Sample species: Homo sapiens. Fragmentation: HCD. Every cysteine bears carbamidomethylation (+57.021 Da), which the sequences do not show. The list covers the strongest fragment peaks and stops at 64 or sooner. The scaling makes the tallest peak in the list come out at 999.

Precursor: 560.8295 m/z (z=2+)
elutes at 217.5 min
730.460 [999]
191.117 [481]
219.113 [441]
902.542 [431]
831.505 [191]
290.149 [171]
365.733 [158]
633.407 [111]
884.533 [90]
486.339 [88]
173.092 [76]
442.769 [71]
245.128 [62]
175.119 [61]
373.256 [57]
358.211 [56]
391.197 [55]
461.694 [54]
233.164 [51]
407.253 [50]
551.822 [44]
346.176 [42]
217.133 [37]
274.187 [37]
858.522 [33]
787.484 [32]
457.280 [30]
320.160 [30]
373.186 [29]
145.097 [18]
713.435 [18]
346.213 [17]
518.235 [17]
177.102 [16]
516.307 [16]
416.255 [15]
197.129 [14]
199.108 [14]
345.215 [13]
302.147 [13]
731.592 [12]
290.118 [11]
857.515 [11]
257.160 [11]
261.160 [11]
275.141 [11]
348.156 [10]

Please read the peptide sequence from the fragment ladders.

With a charge of 2+, the precursor at m/z 560.8295 amounts to 1119.644 Da as a neutral molecule.

y-ion series, C-terminus onward, starting at 19.018 (water plus a proton):
y1 175.119: +156.101 = R
y2 274.187: +99.068 = V
y3 373.256: +99.069 = V
y4 486.339: +113.083 = L/I
y5 633.407: +147.068 = F
y6 730.460: +97.053 = P
y7 831.505: +101.045 = T
y8 902.542: +71.037 = A
Interval from the last y ion to the full peptide (MH+): 218.11 = a gap that fits A + F (order open)

b ions read from the N-terminal end; the starting point is a proton (1.007):
b2 219.113: +218.106 = a gap that fits A + F (order open)
b3 290.149: +71.036 = A
b4 391.197: +101.048 = T

Together the steps give <218.106>ATPFLVVR, with each open stretch written as its mass. L is written for L/I.

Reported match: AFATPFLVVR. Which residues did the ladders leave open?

AF accounts for the 218.106 gap (calc. 218.106).
The peptide's calculated mass is 1119.644 Da.

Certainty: very high, 99%
Ions assigned:
int AT-CO 145.097
int AT 173.092
y1 175.119
a2 191.117
int TP 199.108
int PF-CO 217.133
b2 219.113
int FL-CO 233.164
int PF 245.128
y2-NH3 257.160
int FL 261.160
y2 274.187
b3 290.149
int FAT-H2O 302.147
int FAT 320.160
int TPF 346.176
int PFL 358.211
y6^2 365.733
b4-H2O 373.186
y3 373.256
b4 391.197
y7-H2O^2 407.253
y7^2 416.255
y8-H2O^2 442.769
int PFLV 457.280
y4 486.339
y9-H2O^2 516.307
parent-H2O^2 551.822
y5 633.407
y6-NH3 713.435
y6 730.460
y7 831.505
y8-H2O 884.533
y8 902.542